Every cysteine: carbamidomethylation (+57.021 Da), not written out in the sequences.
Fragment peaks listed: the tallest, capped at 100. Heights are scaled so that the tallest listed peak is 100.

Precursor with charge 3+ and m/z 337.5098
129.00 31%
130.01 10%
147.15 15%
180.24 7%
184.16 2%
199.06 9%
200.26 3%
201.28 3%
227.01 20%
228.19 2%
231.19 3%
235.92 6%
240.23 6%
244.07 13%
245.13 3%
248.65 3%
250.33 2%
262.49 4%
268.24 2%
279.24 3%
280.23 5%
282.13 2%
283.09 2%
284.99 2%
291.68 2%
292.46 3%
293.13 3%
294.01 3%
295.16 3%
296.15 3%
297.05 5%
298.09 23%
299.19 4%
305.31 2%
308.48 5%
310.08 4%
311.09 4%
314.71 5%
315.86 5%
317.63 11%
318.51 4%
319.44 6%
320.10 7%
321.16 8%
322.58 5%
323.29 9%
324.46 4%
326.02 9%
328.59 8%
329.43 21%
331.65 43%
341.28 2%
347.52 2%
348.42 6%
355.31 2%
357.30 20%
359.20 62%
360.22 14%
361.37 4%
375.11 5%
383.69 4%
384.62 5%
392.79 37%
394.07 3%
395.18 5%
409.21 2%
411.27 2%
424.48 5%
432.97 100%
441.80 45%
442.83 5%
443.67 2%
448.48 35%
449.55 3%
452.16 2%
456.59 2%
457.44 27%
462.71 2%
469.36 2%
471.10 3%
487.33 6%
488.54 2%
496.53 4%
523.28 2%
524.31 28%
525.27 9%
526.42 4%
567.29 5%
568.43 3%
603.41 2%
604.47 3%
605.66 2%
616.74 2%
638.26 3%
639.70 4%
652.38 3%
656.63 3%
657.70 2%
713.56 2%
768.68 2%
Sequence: PEAPEKPDK (confidence 99%)
PTMs: none | Chemical formula: C44H71N11O16 | Theoretical neutral mass: 1009.5080 Da | Bond coverage: 7 of 8 | Residues the ladder does not order: P7-D8
Peak identities: y(1) +K 147.15, y(3) +PD 359.20, y(4) +K 487.33, y(6) 2+ +PE 357.30, y(7) 2+ +A 392.79, y(8) 2+ +E 457.44, b(2) +PE 227.01, b(3) +A 298.09, b(4) +P 395.18, b(5) +E 524.31, b(6) +K 652.38, b(8) 2+ +PD 432.97, y(1)-H2O 129.00, y(8)-H2O 2+ 448.48, b(6)-H2O 2+ 317.63, a(2) 199.06, y(4) 2+ or y(2)-H2O 244.07, parent-H2O 3+ 331.65, y(3) isotope 360.22, b(5) isotope 525.27

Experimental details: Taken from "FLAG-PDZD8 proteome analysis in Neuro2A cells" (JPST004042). The sample analysed here came from Mus musculus. Experimental condition: strain: Neuro2A; material: cells; extract: anti-FLAG immunoprecipitate, SDS-PAGE separated. Peptides were produced with trypsin as the protease. Measured on LTQ Orbitrap. Fragment m/z values are accurate only to about 0.5.